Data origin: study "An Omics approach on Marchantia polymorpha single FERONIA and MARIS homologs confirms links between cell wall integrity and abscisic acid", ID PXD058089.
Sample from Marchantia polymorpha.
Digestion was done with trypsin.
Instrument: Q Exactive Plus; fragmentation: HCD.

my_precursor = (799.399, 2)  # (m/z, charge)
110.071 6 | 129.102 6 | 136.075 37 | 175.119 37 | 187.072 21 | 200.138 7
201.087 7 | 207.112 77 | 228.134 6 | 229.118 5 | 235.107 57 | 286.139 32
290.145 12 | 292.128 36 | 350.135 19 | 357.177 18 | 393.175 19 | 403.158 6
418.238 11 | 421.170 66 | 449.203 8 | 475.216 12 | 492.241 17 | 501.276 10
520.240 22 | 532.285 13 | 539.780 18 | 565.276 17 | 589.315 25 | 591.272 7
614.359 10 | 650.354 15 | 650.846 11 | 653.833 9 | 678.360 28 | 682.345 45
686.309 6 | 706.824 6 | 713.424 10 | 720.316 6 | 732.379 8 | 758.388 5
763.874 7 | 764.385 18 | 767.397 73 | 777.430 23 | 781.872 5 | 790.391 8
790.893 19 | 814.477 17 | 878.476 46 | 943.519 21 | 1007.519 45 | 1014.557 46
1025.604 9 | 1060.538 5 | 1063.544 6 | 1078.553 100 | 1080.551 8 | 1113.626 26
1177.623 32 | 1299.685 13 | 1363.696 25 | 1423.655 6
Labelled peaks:
- 175.119: y1 +R
- 290.145: y2 +D
- 418.238: y3 +K
- 565.276: y4 +M[Oxidation]
- 678.360: y5 +I
- 777.430: y6 +V
- 878.476: y7 +T
- 1007.519: y8 +E
- 1078.553: y9 +A
- 539.780: y9²⁺
- 1177.623: y10 +V
- 589.315: y10²⁺
- 653.833: y11²⁺ +E
- 1363.696: y12 +G
- 682.345: y12²⁺
- 763.874: y13²⁺ +Y
- 235.107: b2 +AY
- 292.128: b3 +G
- 421.170: b4 +E
- 520.240: b5 +V
- 591.272: b6 +A
- 720.316: b7 +E
- 1423.655: b13
- 501.276: y4-CH4SO
- 614.359: y5-CH4SO
- 713.424: y6-CH4SO
- 814.477: y7-CH4SO
- 943.519: y8-CH4SO
- 1014.557: y9-CH4SO
- 1060.538: y9-H2O
- 1113.626: y10-CH4SO
- 1299.685: y12-CH4SO
- 403.158: b4-H2O
- 207.112: a2
- 393.175: a4
- 492.241: a5
- 767.397: precursor-CH4SO²⁺
- 790.391: precursor-H2O²⁺
- 790.893: precursor-NH3²⁺
- 187.072: internal GE
- 201.087: internal AE
- 229.118: internal EV
- 286.139: internal GEV
- 350.135: internal YGE
- 357.177: internal GEVA
- 449.203: internal YGEV
- 136.075: imm. Y
Proposed peptides:
1. AYGEVAETVIM[Oxidation]KDR (confidence 0.99)
Chemical formula: C68H112N18O24S | Theoretical neutral mass: 1596.7818 Da | Backbone bonds with an ion: 13 of 13 | Source protein: RRM domain-containing protein (AXG93_3617s1200, A0A176WDB5) | Protein positions: 28-41 | Organism: Marchantia polymorpha | Observed mass: 1596.783 Da | Order not shown by the fragments: none